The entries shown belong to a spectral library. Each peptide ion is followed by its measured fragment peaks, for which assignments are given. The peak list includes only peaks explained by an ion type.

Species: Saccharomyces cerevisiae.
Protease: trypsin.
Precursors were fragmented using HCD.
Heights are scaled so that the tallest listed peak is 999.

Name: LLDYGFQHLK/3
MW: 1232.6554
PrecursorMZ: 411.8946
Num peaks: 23
110.072 286 imm H
120.081 762 imm F
129.103 304 y1-H2O
130.087 222 y1-NH3
136.076 895 imm Y
147.114 243 y1
199.181 616 a2
201.125 147 int. LD-CO
227.176 70 b2
229.121 153 int. LD
251.103 999 int. DY-CO
251.152 155 int. HL
260.197 107 y2
279.101 81 int. DY
336.123 77 int. DYG
397.259 170 y3
446.740 137 y7(2+)
470.217 122 int. GFQH
508.291 79 y4-NH3
672.384 147 y5
729.410 701 y6
892.483 148 y7
1007.505 133 y8
Probability: 0.99